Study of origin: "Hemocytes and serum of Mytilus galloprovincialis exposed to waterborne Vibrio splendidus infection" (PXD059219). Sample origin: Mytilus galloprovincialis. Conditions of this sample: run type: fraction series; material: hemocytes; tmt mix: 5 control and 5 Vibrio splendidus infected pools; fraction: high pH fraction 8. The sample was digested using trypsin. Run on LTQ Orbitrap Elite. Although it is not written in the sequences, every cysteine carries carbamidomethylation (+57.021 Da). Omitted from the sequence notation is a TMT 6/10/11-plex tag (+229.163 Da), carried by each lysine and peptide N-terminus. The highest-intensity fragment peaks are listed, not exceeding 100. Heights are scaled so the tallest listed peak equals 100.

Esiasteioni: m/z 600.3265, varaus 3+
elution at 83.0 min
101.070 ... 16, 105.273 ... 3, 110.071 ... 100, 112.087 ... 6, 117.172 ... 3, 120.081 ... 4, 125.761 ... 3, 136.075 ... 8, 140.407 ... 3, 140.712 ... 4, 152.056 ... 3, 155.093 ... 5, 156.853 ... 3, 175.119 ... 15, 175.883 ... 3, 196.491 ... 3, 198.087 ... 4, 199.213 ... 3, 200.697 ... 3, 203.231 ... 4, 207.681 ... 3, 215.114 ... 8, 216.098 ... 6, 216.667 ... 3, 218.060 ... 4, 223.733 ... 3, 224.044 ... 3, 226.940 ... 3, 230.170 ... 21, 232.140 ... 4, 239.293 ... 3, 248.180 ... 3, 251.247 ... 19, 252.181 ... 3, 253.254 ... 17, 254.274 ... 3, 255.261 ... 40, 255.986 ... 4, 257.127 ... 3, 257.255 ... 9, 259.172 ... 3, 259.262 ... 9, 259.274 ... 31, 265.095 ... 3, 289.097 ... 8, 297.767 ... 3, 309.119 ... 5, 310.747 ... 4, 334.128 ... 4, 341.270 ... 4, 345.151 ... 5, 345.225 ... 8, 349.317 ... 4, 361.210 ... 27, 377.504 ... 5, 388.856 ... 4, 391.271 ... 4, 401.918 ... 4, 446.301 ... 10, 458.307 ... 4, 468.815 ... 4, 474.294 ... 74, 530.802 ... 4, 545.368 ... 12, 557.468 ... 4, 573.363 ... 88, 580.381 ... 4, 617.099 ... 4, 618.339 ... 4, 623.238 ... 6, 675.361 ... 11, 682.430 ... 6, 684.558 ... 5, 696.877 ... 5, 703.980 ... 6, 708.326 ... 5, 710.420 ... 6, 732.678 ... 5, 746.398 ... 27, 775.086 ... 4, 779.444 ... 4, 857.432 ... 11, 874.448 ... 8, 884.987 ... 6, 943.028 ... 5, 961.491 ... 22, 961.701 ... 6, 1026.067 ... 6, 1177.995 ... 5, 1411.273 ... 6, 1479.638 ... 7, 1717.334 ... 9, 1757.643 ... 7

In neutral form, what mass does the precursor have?
1797.958 Da; that is (m/z − 1.00728) times 3.

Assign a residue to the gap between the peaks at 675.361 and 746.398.
Observed 71.037, residue mass 71.037, matched to alanine (A).

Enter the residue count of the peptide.
Number of residues: 14.

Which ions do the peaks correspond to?
101.07 Imm-Q; 110.07 Imm-H; 112.09 Imm-R-NH3; 175.12 y1; 198.09 int QS-H2O; 215.11 y2-NH3; 216.10 int QS; 218.06 int GC; 230.17 whole tag; 232.14 y2; 289.10 int AGC; 345.23 y3; 361.21 b1; 446.30 a2; 458.31 y4; 474.29 b2; 545.37 a3; 573.36 b3; 618.34 y5; 675.36 y6; 682.43 a4; 710.42 b4; 746.40 y7; 857.43 y8-NH3; 874.45 y8; 961.49 y9

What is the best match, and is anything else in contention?
MLVHQSQAGCIIGR
Confidence: 99%

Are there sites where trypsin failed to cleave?
There are none.

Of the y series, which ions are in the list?
y1, y2, y3, y4, y5, y6, y7, y8 and y9.

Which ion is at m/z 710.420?
For m/z 710.420, the assignment is b4: the first 4 residues (MLVH), charge 1+.